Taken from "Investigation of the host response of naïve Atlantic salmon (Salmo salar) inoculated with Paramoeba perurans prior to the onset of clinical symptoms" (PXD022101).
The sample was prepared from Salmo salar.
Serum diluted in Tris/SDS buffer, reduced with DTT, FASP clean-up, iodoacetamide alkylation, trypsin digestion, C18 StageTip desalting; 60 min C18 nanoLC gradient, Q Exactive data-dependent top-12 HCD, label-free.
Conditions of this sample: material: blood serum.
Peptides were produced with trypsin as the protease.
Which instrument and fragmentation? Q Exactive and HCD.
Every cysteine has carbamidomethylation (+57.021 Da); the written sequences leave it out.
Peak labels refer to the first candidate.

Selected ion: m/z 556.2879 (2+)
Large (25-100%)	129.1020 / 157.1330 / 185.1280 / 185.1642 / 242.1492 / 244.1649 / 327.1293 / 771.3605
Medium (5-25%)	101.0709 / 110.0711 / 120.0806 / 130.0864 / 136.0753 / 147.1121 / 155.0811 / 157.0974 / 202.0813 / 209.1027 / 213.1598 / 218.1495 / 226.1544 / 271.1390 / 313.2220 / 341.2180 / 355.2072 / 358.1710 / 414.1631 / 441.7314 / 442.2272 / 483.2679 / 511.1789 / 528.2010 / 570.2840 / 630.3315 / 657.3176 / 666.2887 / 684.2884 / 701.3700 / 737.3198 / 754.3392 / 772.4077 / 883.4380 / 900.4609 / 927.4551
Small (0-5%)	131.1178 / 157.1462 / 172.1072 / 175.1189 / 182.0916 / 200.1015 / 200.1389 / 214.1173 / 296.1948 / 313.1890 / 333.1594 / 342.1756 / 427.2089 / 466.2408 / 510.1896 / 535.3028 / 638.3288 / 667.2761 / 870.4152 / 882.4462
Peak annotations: 147.1121 y1; 244.1649 y2; 570.2840 y5; 657.3176 y6; 771.3605 y7; 927.4551 y9; 185.1280 b2; 242.1492 b3; 341.2180 b4; 129.1020 y1-H2O; 130.0864 y1-NH3; 226.1544 y2-H2O; 754.3392 y7-NH3; 427.2089 y8-NH3++; 157.1330 a2; 313.2220 a4; 157.0974 int. GV; 202.0813 int. NS; 214.1173 int. VN; 271.1390 int. GVN; 327.1293 int. PND; 358.1710 int. GVNS; 414.1631 int. SPND
Match: ALGVNSPNDPK (very high)
Calculated monoisotopic mass: 1110.5669 Da | Mass error: -5.1 ppm | Bond coverage: 7 of 10 | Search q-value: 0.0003 | Taxon: Salmo salar
Probably mixed in: VIQAAFQHAK (2+), giving 213.1598 b2; 218.1495 y2; 355.2072 y3; 483.2679 y4; 630.3315 y5; 701.3700 y6; 772.4077 y7; 900.4609 y8